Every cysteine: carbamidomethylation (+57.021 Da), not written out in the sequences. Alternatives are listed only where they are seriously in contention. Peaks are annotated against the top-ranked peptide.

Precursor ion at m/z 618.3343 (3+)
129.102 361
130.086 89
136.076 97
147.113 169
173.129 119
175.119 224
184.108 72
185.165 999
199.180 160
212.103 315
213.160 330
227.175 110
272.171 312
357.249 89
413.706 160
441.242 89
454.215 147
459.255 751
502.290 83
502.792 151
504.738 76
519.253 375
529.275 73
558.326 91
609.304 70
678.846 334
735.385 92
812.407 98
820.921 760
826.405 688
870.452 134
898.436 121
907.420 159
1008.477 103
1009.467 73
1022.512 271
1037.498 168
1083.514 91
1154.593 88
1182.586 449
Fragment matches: 185.165 -> a2, 820.921 -> y15(2+), 459.255 -> y4, 129.102 -> y1-H2O, 678.846 -> y12(2+), 213.160 -> b2, 147.113 -> y1, 870.452 -> y16(2+), 812.407 -> y15-NH3(2+), 735.385 -> y13(2+), 558.326 -> y5, 130.086 -> y1-NH3, 441.242 -> y4-H2O
Suggested sequence: LVGNLGQDRDQVVPSQK
Match confidence: 90%
PTMs: none; Calculated mass: 1851.9803 Da; Precursor mass error: +0.4 ppm; Matched intensity: 47%; Protein: Nuclear pore complex protein Nup205 (A0A7M7QJD6); Taxon: Nasonia vitripennis; Residues whose order the peaks leave open: G3-N4, G6-V12, P14-Q16

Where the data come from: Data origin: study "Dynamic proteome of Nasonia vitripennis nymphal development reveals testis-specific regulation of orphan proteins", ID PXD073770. The material is from Nasonia vitripennis. The digestion used trypsin. What were the spectra measured on? Q Exactive HF.